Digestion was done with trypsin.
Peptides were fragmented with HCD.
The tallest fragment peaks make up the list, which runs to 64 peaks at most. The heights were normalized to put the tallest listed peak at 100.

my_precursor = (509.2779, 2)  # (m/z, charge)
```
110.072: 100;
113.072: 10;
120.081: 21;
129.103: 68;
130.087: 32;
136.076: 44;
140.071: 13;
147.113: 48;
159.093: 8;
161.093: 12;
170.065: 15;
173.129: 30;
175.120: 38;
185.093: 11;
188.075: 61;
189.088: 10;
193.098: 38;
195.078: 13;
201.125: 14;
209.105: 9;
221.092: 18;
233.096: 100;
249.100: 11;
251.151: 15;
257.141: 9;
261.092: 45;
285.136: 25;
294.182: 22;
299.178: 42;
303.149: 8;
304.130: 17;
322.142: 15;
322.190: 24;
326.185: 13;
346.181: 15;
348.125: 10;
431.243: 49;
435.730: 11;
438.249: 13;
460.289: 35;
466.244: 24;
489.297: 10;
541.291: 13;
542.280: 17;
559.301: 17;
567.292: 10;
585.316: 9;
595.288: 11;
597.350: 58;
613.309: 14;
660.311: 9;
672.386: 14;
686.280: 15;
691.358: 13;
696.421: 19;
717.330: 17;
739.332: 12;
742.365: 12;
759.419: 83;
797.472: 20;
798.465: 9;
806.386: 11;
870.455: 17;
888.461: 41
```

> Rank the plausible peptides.
GYTVHATLR
Estimated probability: 99%
Lower-ranked matches: nothing close

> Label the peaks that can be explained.
| m/z | ion |
|---|---|
| 110.07 | imm(H) |
| 136.08 | imm(Y) |
| 175.12 | y1+ |
| 193.10 | a2+ |
| 221.09 | b2+ |
| 299.18 | y5++ |
| 304.13 | b3-H2O+ |
| 322.14 | b3+ |
| 460.29 | y4+ |
| 597.35 | y5+ |
| 696.42 | y6+ |
| 797.47 | y7+ |